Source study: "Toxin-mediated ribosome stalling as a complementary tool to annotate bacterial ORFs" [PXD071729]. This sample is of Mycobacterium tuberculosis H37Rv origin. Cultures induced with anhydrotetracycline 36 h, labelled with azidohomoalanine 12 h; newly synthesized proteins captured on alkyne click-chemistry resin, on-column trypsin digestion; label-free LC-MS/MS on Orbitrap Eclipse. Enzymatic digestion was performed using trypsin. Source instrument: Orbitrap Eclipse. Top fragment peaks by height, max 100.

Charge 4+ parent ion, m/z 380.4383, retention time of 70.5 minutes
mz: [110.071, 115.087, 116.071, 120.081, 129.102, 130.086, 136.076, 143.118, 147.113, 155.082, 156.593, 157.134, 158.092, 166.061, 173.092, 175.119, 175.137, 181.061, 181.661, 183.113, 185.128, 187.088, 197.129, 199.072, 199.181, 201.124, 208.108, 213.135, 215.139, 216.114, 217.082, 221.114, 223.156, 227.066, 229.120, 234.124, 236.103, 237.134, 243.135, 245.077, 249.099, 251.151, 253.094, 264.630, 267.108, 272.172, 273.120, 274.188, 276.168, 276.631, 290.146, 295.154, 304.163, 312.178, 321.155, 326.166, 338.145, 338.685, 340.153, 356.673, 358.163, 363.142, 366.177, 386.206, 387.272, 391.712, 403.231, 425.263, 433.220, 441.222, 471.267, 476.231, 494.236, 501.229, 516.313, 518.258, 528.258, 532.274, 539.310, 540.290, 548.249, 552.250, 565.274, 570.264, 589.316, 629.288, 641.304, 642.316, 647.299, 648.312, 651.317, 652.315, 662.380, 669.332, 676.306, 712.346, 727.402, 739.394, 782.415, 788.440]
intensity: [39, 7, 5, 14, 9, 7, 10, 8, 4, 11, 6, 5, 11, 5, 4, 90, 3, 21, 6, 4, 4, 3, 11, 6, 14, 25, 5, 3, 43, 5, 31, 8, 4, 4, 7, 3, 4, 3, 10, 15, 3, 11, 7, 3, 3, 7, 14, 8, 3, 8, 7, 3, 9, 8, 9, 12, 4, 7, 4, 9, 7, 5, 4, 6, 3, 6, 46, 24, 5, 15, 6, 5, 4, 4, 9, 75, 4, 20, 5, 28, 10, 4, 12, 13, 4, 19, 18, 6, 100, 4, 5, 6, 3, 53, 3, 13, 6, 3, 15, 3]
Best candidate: EALHDQLAAEHER 0.99
Chemical formula: C63H99N21O23 | Precursor mass error: +1.2 ppm | Explained intensity: 24% | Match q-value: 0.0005 | Precursor neutral mass: 1517.724 Da | Order taken from the database: E1-L7
Fragment ions:
110.071	immonium H
158.092	y1-17
173.092	a2
175.119	y1
221.114	y3^2
276.631	y4-18^2
304.163	y2
321.155	y5^2
338.145	internal AEH
356.673	y6^2
366.177	internal LHD
433.220	b4-18
441.222	y3
494.236	internal LHDQ
548.249	b5-18
552.250	y4-18
570.264	y4
641.304	y5
651.317	y11-17^2
676.306	b6-18
712.346	y6
Likely co-fragmented peptide: DEIIEDLHR/3 at m/z 380.53, with b2 245.077, y2 312.178, b3 358.163, y3 425.263, y4 540.290, y5 669.332, y6 782.415